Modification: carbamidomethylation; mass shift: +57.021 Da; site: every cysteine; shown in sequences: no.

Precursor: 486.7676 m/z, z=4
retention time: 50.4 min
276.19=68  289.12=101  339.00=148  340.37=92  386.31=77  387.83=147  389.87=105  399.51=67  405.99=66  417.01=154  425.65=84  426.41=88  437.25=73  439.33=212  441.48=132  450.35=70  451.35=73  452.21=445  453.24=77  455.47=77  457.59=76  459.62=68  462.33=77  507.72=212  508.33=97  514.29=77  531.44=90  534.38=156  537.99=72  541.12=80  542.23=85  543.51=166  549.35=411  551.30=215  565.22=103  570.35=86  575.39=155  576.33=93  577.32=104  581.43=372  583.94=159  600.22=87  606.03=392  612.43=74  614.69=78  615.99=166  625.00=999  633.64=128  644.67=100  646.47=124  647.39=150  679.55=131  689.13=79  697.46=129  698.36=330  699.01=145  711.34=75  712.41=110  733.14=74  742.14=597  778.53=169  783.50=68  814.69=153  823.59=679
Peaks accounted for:
m/z 289.12: y2
m/z 452.21: y3
m/z 551.30: y4
m/z 276.19: y4^2
m/z 679.55: y5
m/z 778.53: y6
m/z 439.33: y7^2
m/z 581.43: y9^2
m/z 625.00: y10^2
m/z 698.36: y11^2
m/z 742.14: y12^2
m/z 823.59: y13^2
m/z 606.03: y15^3
m/z 462.33: b4
m/z 549.35: b5
m/z 783.50: b7
m/z 583.94: b10^2
m/z 633.64: b11^2
m/z 697.46: b12^2
m/z 389.87: y6^2 or b10^3
m/z 534.38: b9^2 or y4-NH3
m/z 453.24: y3 M+1
Proposed sequence: KGIYSFSFHVVKVYNR, 99%
Mods: none
Elemental formula: C93H138N24O22
Cleavages seen: 12 of 15
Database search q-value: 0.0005
Observed mass: 1943.041 Da

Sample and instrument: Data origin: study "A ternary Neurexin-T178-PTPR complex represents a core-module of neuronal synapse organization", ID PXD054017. The study's record names Mus musculus and Rattus norvegicus. Conditions of this sample: material: brain membrane fraction; genotype: HA-CBLN1 knock-in; treatment: affinity purification with anti-HA-CBLN1; method: Orbitrap Elite, CID top10. The proteins were cleaved with trypsin. Fragment masses are of low resolution, good to about 0.5 m/z.